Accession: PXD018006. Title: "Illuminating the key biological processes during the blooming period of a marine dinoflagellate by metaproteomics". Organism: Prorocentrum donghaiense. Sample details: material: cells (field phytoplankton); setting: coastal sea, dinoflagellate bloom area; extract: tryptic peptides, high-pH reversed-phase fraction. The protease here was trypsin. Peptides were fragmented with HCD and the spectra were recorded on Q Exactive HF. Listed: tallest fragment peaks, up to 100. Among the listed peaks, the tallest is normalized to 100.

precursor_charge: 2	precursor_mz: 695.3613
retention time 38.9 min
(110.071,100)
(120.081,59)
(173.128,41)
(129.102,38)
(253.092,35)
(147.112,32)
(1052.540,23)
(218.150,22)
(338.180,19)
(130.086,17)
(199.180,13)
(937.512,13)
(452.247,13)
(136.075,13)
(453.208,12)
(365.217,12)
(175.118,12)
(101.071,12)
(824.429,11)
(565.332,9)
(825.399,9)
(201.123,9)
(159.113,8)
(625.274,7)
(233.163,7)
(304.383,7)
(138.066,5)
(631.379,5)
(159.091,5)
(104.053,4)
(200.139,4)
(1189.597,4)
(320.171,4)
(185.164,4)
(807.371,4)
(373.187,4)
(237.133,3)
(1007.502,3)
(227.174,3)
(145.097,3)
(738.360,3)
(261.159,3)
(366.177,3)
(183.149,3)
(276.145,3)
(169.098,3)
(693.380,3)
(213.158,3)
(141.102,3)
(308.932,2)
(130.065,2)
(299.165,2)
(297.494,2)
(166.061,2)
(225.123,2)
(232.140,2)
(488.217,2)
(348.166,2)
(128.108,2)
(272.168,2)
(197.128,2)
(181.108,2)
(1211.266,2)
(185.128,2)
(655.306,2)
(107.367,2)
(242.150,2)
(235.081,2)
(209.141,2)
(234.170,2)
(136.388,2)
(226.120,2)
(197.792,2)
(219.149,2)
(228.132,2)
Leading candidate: TVHDLMQLSFAK, 99%
PTMs: none | Elemental formula: C62H100N16O18S | Monoisotopic mass: 1388.7122 Da | Cleavages seen: 9 of 11 | Residues whose order the peaks leave open: T1-V2, M6-Q7
What each peak is:
147.112 → y1
218.150 → y2
365.217 → y3
452.247 → y4
565.332 → y5
824.429 → y7
937.512 → y8
1052.540 → y9
1189.597 → y10
201.123 → b2
338.180 → b3
453.208 → b4
129.102 → y1-H2O
130.086 → y1-NH3
200.139 → y2-H2O
320.171 → b3-H2O
807.371 → b7-H2O
1007.502 → b9-H2O
173.128 → a2
209.141 → internal-VH-CO
237.133 → internal-VH
242.150 → internal-QL
253.092 → internal-HD
366.177 → internal-HDL
373.187 → internal-LMQ
488.217 → internal-DLMQ
101.071 → imm Q
104.053 → imm M
110.071 → imm H
120.081 → imm F